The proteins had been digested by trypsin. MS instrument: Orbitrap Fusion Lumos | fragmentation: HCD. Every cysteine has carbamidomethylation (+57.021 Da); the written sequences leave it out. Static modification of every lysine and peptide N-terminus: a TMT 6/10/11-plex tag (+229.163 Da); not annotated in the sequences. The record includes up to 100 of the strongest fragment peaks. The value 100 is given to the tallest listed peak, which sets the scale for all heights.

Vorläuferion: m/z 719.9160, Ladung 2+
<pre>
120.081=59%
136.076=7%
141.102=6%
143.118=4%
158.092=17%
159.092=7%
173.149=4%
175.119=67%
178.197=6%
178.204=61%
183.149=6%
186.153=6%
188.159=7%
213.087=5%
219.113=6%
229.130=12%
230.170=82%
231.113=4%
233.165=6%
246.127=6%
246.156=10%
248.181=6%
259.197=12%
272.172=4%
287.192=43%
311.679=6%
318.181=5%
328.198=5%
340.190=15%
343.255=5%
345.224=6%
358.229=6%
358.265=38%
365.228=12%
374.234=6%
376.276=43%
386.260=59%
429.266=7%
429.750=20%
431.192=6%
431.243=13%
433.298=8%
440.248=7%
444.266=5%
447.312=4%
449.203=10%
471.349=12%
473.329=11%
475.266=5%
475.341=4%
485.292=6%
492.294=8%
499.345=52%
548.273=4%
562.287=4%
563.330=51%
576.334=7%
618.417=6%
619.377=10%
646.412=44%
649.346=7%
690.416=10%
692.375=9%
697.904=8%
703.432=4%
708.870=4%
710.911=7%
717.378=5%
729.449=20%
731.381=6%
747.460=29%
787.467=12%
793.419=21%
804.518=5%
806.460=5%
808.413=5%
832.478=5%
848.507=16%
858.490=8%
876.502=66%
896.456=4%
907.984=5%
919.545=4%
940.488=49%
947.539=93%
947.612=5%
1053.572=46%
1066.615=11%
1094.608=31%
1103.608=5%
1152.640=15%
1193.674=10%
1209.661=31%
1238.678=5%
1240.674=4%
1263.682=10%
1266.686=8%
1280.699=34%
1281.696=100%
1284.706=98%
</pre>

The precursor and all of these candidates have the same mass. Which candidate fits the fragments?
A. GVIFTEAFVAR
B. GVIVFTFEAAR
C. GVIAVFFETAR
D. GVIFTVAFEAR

Answer A: GVIFTEAFVAR. Match counts for b and y ions: 19 for A, 9 for B, 9 for C and 13 for D.

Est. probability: 99%
Annotation: 947.54: b7, 230.17: whole tag, 175.12: y1, 876.50: b6, 120.08: imm F, 386.26: b2, 499.35: b3, 563.33: y5, 940.49: y8, 1053.57: y9, 646.41: b4, 287.19: b1, 358.27: a2, 1094.61: b8, 747.46: b5, 793.42: y7, 729.45: b5-H2O, 158.09: y1-NH3, 848.51: a6, 1152.64: y10, 259.20: a1, 471.35: a3, 229.13: y2-NH3, 1066.62: a8, 246.16: y2, 1193.67: b9, 449.20: internal-FTEA, 692.38: y6, 858.49: b6-H2O, 492.29: y4, 710.91: precursor-H2O(2+), 345.22: y3, 219.11: internal-AF, 618.42: a4, 318.18: internal-AFV, 475.27: y4-NH3, 328.20: y3-NH3, 919.55: a7